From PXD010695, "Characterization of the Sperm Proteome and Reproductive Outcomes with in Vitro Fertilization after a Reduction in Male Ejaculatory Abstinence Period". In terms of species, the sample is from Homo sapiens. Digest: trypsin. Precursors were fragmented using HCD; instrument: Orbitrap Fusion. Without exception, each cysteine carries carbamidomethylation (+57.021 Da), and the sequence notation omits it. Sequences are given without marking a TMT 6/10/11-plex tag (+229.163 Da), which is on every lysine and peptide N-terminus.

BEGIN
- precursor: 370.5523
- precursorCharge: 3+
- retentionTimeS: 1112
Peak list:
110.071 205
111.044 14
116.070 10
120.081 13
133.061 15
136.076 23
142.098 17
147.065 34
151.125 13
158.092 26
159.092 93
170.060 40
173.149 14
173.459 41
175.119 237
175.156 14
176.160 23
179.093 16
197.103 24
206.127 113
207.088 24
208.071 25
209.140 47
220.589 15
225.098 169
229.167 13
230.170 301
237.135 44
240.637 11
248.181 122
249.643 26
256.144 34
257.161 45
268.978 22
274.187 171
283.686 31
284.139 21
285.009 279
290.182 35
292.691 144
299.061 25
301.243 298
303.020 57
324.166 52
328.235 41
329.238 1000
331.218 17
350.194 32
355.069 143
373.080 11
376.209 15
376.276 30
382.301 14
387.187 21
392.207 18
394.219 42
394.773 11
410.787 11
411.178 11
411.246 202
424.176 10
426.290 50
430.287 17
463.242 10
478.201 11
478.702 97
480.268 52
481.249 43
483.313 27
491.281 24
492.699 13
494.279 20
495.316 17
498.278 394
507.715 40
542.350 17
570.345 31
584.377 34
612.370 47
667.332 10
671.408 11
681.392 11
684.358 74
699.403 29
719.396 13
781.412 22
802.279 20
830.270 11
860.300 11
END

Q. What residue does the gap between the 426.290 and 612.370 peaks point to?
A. Peak-to-peak difference 186.080; matches tryptophan (W), residue mass 186.079.

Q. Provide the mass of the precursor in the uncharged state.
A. From (m/z − 1.00728) × 3 we get 1108.635 Da.

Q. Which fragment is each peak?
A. 110.071 is imm. H | 158.092 is y1-NH3+ | 159.092 is imm. W | 175.119 is y1+ | 197.103 is internal SH-CO | 206.127 is y3++ | 207.088 is internal SH-H2O | 209.140 is internal HV-CO | 225.098 is internal SH | 230.170 is tag ion | 237.135 is internal HV | 240.637 is y4-H2O++ | 249.643 is y4++ | 256.144 is internal PW-CO | 257.161 is y2-NH3+ | 274.187 is y2+ | 284.139 is internal PW | 301.243 is a1+ | 324.166 is internal SHV | 329.238 is b1+ | 394.219 is y3-NH3+ | 411.178 is internal WSH | 411.246 is y3+ | 426.290 is b2+ | 480.268 is y4-H2O+ | 481.249 is y4-NH3+ | 498.278 is y4+ | 584.377 is a3+ | 612.370 is b3+ | 667.332 is y5-NH3+ | 671.408 is a4+ | 681.392 is b4-H2O+ | 684.358 is y5+ | 699.403 is b4+ | 781.412 is y6+

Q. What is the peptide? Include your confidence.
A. VPWSHVR
Confidence: 99%

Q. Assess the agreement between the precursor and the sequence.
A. The calculated m/z equals 370.5521; accordingly, the error equals +0.6 ppm.

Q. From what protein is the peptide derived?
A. Probable aminopeptidase NPEPL1 (NPEPL1, Q8NDH3), residues 34 to 40.

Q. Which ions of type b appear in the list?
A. b1, b2, b3 and b4.

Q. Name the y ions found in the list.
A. y1, y2, y3, y4, y5 and y6.